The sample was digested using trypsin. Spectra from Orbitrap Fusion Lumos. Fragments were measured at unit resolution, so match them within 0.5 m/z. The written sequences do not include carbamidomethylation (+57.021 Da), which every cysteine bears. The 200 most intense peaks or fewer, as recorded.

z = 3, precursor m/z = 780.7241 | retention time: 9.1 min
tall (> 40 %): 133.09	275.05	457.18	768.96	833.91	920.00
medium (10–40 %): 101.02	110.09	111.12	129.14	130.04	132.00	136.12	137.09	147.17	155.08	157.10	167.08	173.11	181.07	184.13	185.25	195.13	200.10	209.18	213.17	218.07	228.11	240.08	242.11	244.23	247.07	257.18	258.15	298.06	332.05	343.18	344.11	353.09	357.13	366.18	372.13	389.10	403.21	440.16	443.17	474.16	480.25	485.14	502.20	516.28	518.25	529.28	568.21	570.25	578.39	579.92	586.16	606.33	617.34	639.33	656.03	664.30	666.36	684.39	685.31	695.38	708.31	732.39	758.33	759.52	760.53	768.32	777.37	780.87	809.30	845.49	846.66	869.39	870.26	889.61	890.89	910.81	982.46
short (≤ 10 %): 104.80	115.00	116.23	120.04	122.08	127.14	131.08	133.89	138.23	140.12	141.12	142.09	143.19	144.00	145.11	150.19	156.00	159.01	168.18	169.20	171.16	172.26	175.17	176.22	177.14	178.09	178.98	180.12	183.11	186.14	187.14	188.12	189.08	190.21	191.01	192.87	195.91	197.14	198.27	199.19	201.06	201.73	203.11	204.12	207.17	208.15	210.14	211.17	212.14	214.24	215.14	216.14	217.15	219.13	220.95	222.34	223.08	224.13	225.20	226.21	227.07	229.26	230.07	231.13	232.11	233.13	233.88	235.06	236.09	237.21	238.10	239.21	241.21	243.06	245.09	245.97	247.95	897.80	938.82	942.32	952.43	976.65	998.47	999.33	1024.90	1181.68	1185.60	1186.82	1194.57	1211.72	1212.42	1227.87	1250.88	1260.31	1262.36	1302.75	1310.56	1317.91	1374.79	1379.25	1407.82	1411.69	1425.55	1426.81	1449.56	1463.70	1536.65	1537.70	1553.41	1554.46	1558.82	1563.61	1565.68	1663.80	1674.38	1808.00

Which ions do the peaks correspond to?
y1 147.17; y3 403.21; y4 518.25; y5 617.34; y6 732.39; y7 845.49; y8 982.46; y11 1211.72; y11(2+) 606.33; y12(2+) 656.03; y14(2+) 777.37; y15(2+) 833.91; y16(2+) 869.39; y17(2+) 920.00; y18(2+) 976.65; b2 115.00; b4 389.10; b5 502.20; y2-H2O 257.18; y2-NH3 258.15; b5-NH3 485.14; b6-NH3 586.16; a3 247.07; a5 474.16; b3 or y2 275.05; Imm-H 110.09; y7 isotope 846.66

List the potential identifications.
{"GGCNITAIQDVTGAHIDVDKQK": "99%"}

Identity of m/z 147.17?
m/z 147.17 is labelled y1, which refers to the last residue (K), charge 1+.

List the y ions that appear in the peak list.
y1, y3, y4, y5, y6, y7, y8, y11, y12, y14, y15, y16, y17 and y18.